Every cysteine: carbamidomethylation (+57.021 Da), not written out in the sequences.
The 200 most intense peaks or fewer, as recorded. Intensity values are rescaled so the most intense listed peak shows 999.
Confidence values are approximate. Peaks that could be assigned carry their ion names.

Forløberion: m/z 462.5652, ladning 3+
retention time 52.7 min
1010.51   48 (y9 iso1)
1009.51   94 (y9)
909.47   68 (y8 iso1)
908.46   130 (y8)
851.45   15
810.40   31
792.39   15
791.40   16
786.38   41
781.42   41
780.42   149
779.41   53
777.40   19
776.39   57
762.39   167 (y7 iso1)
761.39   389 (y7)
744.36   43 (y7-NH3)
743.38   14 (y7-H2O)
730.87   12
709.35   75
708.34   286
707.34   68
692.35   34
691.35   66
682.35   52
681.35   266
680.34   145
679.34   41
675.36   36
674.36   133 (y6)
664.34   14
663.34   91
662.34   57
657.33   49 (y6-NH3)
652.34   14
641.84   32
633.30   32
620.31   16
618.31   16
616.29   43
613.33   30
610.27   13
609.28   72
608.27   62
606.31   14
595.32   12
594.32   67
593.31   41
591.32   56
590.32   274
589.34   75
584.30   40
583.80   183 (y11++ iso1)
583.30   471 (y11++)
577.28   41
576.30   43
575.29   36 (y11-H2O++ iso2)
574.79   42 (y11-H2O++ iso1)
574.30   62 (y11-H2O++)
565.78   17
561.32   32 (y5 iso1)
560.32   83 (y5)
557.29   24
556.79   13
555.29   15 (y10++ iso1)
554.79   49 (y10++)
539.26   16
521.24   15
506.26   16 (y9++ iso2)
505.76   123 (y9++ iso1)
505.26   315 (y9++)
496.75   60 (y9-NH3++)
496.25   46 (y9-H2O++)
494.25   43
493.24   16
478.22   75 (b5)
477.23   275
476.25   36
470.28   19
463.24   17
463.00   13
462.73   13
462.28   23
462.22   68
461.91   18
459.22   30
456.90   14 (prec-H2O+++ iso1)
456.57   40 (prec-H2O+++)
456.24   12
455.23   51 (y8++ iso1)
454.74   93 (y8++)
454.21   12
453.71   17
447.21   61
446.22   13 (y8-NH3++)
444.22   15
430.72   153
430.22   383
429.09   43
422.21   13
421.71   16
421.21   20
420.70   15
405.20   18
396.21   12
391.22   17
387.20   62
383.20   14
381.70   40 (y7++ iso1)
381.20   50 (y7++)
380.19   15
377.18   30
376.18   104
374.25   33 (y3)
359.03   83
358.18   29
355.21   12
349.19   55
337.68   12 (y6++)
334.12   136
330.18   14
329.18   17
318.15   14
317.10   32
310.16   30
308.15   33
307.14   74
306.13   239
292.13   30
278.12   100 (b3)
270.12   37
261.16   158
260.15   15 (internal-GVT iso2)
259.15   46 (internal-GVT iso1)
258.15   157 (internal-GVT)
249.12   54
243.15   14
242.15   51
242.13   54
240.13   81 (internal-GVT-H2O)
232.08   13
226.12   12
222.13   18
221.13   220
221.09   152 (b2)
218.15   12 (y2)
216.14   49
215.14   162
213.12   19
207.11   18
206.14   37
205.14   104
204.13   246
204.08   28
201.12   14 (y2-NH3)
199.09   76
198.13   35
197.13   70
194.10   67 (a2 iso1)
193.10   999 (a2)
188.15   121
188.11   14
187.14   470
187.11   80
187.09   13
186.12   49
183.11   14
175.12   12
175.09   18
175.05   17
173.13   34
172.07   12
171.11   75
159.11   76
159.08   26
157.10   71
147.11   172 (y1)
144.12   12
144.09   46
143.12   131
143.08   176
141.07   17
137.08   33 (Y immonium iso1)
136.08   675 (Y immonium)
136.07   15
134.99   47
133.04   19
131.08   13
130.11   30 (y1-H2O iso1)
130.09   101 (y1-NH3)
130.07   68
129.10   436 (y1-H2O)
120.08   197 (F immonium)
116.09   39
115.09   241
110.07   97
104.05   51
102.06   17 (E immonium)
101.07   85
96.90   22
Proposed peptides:
- GYGVTFSNGERAK (99%)
Calculated mass: 1384.6735 Da; Precursor mass error: +0.2 ppm; Explained intensity: 42%; Cleavages seen: 10 of 12; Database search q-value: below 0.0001; Taxon: Mus musculus; Observed mass: 1384.674 Da

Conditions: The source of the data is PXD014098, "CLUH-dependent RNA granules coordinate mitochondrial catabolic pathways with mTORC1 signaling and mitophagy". Origin (species): Mus musculus. Conditions of this sample: material: primary hepatocytes; genotype: liver-specific Cluh knockout. The protein sample was treated with trypsin for digestion. For these measurements the instrument was Q Exactive and fragmentation was done by HCD.